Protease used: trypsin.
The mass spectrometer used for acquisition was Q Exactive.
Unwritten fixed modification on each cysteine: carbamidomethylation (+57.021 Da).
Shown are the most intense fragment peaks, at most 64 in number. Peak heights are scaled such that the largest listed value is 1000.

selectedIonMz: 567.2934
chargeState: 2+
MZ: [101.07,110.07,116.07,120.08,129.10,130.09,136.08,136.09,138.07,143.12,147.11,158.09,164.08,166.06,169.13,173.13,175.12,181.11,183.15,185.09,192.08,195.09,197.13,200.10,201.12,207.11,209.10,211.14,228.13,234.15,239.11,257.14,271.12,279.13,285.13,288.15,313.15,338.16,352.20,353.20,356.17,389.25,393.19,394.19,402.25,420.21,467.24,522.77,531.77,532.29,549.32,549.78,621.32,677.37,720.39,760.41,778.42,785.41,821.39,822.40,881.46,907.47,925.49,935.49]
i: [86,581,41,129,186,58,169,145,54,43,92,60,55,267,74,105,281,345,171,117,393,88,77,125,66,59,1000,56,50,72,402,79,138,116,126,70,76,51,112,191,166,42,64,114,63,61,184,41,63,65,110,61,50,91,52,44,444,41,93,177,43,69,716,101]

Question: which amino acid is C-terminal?
Arginine, R.

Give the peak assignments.
175.12 y1 | 402.25 y4 | 549.32 y5 | 677.37 y6 | 778.42 y7 | 925.49 y8 | 531.77 y9++ | 209.10 b2 | 356.17 b3 | 158.09 y1-NH3 | 532.29 y5-NH3 | 760.41 y7-H2O | 907.47 y8-H2O | 522.77 y9-H2O++ | 338.16 b3-H2O | 181.11 a2 | 228.13 GGI internal | 257.14 HF-CO internal | 285.13 HF internal | 101.07 Q immonium | 110.07 H immonium | 120.08 F immonium

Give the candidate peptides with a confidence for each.
AHFTQFGGIR - very high, 99%

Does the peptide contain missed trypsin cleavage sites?
None.

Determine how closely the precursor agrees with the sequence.
The calculated value is m/z 567.2962, and the resulting error is -4.9 ppm.

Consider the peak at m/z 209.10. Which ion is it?
The signal at m/z 209.10 corresponds to b2, namely the first 2 residues (AH), charge 1+.

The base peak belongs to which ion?
The signal at m/z 209.10 is annotated b2: the first 2 residues (AH), charge 1+.